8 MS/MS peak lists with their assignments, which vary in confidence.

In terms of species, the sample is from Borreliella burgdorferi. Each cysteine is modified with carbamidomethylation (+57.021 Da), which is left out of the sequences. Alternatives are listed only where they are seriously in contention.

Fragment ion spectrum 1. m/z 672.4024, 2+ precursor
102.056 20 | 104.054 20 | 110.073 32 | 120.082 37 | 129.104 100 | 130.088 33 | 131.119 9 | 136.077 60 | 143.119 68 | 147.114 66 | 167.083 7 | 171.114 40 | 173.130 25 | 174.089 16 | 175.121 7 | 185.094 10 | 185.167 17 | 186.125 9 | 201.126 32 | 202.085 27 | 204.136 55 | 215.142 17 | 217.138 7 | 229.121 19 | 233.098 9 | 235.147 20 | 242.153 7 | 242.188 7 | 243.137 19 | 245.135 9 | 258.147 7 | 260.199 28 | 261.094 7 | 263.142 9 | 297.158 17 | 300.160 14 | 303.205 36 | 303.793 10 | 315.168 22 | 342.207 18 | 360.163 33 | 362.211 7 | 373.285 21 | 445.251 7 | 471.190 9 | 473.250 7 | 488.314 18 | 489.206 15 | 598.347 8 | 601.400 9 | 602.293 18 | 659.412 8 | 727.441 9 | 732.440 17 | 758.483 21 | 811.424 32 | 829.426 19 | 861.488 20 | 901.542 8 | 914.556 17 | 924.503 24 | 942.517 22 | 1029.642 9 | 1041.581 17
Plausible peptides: unassigned

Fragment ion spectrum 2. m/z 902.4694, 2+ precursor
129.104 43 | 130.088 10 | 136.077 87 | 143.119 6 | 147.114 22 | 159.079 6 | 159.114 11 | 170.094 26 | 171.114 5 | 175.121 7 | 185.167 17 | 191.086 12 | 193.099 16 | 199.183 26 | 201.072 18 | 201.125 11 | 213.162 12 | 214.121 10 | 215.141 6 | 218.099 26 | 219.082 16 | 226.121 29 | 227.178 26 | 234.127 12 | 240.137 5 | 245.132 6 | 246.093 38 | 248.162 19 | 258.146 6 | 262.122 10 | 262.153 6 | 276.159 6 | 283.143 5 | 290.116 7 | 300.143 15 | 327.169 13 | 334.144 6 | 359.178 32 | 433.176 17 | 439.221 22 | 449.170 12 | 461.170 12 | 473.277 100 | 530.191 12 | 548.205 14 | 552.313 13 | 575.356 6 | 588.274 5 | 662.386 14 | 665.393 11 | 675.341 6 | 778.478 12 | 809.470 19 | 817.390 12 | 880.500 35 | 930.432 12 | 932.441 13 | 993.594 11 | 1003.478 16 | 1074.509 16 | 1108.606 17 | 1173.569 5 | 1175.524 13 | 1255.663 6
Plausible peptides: {"[+42.0106]-KSNFDDYLILIYEK selected as M+1": 0.60, "[+42.0106]-KSN[+0.9840]FDDYLILIYEK": 0.25}
Deamidation and a 13C precursor both add about 1 Da.
Annotated peaks for the leading candidate:
129.104 43 "y1-H2O" | 130.088 10 "y1-NH3" | 136.077 87 "imm(Y)" | 143.119 6 "a1" | 147.114 22 "y1" | 159.079 6 "?" | 159.114 11 "?" | 170.094 26 "?" | 171.114 5 "b1" | 175.121 7 "?" | 185.167 17 "?" | 191.086 12 "?" | 193.099 16 "?" | 199.183 26 "?" | 201.072 18 "?" | 201.125 11 "?" | 213.162 12 "?" | 214.121 10 "?" | 215.141 6 "?" | 218.099 26 "?" | 219.082 16 "?" | 226.121 29 "?" | 227.178 26 "?" | 234.127 12 "?" | 240.137 5 "b2-H2O" | 245.132 6 "?" | 246.093 38 "?" | 248.162 19 "?" | 258.146 6 "b2" | 262.122 10 "?" | 262.153 6 "?" | 276.159 6 "y2" | 283.143 5 "?" | 290.116 7 "?" | 300.143 15 "?" | 327.169 13 "?" | 334.144 6 "?" | 359.178 32 "?" | 433.176 17 "?" | 439.221 22 "y3" | 449.170 12 "?" | 461.170 12 "?" | 473.277 100 "?" | 530.191 12 "?" | 548.205 14 "?" | 552.313 13 "y4" | 575.356 6 "?" | 588.274 5 "?" | 662.386 14 "?" | 665.393 11 "y5" | 675.341 6 "?" | 778.478 12 "y6" | 809.470 19 "?" | 817.390 12 "?" | 880.500 35 "?" | 930.432 12 "?" | 932.441 13 "?" | 993.594 11 "?" | 1003.478 16 "?" | 1074.509 16 "?" | 1108.606 17 "?" | 1173.569 5 "?" | 1175.524 13 "?" | 1255.663 6 "?"

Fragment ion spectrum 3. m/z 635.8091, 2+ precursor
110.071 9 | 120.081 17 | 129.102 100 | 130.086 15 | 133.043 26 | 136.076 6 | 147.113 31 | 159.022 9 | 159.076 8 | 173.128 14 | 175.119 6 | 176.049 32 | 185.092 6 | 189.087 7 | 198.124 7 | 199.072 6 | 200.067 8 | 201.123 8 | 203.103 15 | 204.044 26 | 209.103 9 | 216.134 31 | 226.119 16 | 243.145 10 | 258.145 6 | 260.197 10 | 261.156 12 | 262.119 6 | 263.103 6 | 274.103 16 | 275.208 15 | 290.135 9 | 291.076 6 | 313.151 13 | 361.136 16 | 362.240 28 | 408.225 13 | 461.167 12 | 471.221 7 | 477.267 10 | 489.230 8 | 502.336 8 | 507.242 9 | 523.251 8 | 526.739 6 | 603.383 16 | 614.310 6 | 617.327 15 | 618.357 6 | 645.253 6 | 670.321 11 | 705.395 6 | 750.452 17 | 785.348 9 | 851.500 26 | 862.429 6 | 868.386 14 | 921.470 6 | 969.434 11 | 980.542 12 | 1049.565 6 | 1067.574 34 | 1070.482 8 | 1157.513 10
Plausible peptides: {"[+42.0106]-CSETFTNKLK selected as M+1": 0.90}
Mods: acetylation on the N-terminus
Elemental formula: C54H88N14O19S
Calculated monoisotopic mass: 1268.6071 Da
Annotated peaks:
110.071 9 "?" | 120.081 17 "imm(F)" | 129.102 100 "y1-H2O" | 130.086 15 "y1-NH3" | 133.043 26 "imm(C(cam))" | 136.076 6 "?" | 147.113 31 "y1" | 159.022 9 "?" | 159.076 8 "?" | 173.128 14 "?" | 175.119 6 "?" | 176.049 32 "?" | 185.092 6 "?" | 189.087 7 "?" | 198.124 7 "?" | 199.072 6 "?" | 200.067 8 "?" | 201.123 8 "?" | 203.103 15 "?" | 204.044 26 "?" | 209.103 9 "?" | 216.134 31 "?" | 226.119 16 "?" | 243.145 10 "?" | 258.145 6 "?" | 260.197 10 "y2" | 261.156 12 "?" | 262.119 6 "?" | 263.103 6 "?" | 274.103 16 "?" | 275.208 15 "?" | 290.135 9 "?" | 291.076 6 "?" | 313.151 13 "?" | 361.136 16 "?" | 362.240 28 "?" | 408.225 13 "?" | 461.167 12 "?" | 471.221 7 "?" | 477.267 10 "?" | 489.230 8 "?" | 502.336 8 "y4" | 507.242 9 "?" | 523.251 8 "?" | 526.739 6 "?" | 603.383 16 "y5" | 614.310 6 "?" | 617.327 15 "?" | 618.357 6 "?" | 645.253 6 "?" | 670.321 11 "?" | 705.395 6 "?" | 750.452 17 "y6" | 785.348 9 "?" | 851.500 26 "y7" | 862.429 6 "?" | 868.386 14 "?" | 921.470 6 "?" | 969.434 11 "?" | 980.542 12 "y8" | 1049.565 6 "y9-H2O" | 1067.574 34 "y9" | 1070.482 8 "?" | 1157.513 10 "?"

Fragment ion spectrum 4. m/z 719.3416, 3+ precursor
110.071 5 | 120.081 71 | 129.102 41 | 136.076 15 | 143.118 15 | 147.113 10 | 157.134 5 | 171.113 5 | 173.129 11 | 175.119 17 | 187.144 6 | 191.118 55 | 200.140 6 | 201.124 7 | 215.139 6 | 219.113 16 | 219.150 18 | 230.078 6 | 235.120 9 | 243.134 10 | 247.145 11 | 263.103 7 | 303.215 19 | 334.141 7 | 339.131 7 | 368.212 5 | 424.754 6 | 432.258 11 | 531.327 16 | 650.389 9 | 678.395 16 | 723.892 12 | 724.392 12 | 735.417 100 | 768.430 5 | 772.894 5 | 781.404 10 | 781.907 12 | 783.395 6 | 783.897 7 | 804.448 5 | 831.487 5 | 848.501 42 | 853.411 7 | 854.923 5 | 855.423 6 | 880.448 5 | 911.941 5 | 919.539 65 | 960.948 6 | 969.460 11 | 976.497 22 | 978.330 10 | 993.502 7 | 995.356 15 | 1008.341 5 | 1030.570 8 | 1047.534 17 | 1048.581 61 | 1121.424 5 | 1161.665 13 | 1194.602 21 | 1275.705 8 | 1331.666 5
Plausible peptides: {"AFDNM[+15.9949]DGNNLEALGFVEKR": 0.99}
Mods: oxidation on M5
Elemental formula: C92H142N26O32S
Calculated monoisotopic mass: 2155.0004 Da
Precursor mass error: +1.2 ppm
Annotated peaks:
110.071 5 "?" | 120.081 71 "imm(F)" | 129.102 41 "?" | 136.076 15 "?" | 143.118 15 "int LG-CO" | 147.113 10 "?" | 157.134 5 "?" | 171.113 5 "int LG" | 173.129 11 "?" | 175.119 17 "y1" | 187.144 6 "?" | 191.118 55 "a2" | 200.140 6 "?" | 201.124 7 "?" | 215.139 6 "int LE-CO" | 219.113 16 "b2" | 219.150 18 "int FV-CO" | 230.078 6 "int DN" | 235.120 9 "?" | 243.134 10 "int LE" | 247.145 11 "int FV" | 263.103 7 "int FD" | 303.215 19 "y2" | 334.141 7 "b3" | 339.131 7 "?" | 368.212 5 "y6++" | 424.754 6 "y7++" | 432.258 11 "y3" | 531.327 16 "y4" | 650.389 9 "?" | 678.395 16 "y5" | 723.892 12 "y13++" | 724.392 12 "y13++ isotope" | 735.417 100 "y6" | 768.430 5 "?" | 772.894 5 "y14-NH3++" | 781.404 10 "y14++" | 781.907 12 "y14++ isotope" | 783.395 6 "?" | 783.897 7 "?" | 804.448 5 "?" | 831.487 5 "?" | 848.501 42 "y7" | 853.411 7 "?" | 854.923 5 "y15++" | 855.423 6 "y15++ isotope" | 880.448 5 "?" | 911.941 5 "y16++" | 919.539 65 "y8" | 960.948 6 "y17-NH3++" | 969.460 11 "y17++" | 976.497 22 "?" | 978.330 10 "b9-NH3" | 993.502 7 "?" | 995.356 15 "b9" | 1008.341 5 "?" | 1030.570 8 "y9-H2O" | 1047.534 17 "?" | 1048.581 61 "y9" | 1121.424 5 "?" | 1161.665 13 "y10" | 1194.602 21 "?" | 1275.705 8 "y11" | 1331.666 5 "?"

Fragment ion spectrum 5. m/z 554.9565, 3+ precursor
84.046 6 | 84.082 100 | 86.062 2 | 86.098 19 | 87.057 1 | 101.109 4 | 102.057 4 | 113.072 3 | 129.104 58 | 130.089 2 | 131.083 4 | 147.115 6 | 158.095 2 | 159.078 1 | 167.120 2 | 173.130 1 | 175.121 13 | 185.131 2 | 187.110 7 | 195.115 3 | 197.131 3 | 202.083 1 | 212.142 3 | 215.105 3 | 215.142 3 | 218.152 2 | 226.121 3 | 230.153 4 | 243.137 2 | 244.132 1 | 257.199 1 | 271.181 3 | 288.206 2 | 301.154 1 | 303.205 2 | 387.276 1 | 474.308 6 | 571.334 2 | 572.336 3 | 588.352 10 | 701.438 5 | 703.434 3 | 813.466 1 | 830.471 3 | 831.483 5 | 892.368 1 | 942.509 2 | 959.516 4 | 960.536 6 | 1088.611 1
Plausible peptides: unassigned

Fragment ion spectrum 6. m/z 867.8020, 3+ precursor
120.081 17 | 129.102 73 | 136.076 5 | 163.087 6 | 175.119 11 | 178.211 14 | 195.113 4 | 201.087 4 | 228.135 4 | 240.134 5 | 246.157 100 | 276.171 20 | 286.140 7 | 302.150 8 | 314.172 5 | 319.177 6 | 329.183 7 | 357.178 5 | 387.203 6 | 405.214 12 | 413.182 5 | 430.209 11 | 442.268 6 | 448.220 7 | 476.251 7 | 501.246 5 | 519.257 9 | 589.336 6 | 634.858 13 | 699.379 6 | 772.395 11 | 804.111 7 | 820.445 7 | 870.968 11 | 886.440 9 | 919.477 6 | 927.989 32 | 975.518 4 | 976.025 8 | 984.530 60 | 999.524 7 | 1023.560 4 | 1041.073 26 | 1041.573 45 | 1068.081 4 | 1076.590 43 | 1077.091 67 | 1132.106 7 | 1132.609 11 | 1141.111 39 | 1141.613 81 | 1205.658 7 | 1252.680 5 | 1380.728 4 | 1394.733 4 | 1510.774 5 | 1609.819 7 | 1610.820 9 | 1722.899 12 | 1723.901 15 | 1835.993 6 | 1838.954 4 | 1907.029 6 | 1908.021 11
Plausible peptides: none found

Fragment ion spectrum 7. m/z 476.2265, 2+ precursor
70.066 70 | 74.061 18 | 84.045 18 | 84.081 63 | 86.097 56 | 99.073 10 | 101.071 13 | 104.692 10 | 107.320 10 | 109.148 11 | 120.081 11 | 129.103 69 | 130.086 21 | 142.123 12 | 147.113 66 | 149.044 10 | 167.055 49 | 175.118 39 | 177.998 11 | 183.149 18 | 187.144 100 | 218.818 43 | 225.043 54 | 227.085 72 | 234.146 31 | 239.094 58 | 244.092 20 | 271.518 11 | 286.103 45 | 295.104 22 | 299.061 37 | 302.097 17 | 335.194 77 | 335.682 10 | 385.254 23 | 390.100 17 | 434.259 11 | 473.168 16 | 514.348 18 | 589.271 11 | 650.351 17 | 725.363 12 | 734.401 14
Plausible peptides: unknown

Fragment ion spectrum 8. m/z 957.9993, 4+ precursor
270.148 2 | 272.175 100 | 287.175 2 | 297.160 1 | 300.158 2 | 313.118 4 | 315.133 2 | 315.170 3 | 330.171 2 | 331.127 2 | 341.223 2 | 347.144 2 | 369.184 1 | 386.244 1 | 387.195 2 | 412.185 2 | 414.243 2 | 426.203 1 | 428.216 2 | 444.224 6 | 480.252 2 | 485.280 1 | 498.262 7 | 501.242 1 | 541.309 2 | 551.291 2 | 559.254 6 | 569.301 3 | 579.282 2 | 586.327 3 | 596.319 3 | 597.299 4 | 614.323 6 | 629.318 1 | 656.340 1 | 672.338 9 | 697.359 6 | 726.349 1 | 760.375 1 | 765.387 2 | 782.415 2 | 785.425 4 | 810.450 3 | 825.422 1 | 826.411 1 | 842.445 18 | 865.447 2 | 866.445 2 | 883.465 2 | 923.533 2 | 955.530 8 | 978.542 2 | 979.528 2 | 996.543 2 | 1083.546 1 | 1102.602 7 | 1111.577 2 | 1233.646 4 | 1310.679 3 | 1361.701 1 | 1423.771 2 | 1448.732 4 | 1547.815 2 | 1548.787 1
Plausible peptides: no confident match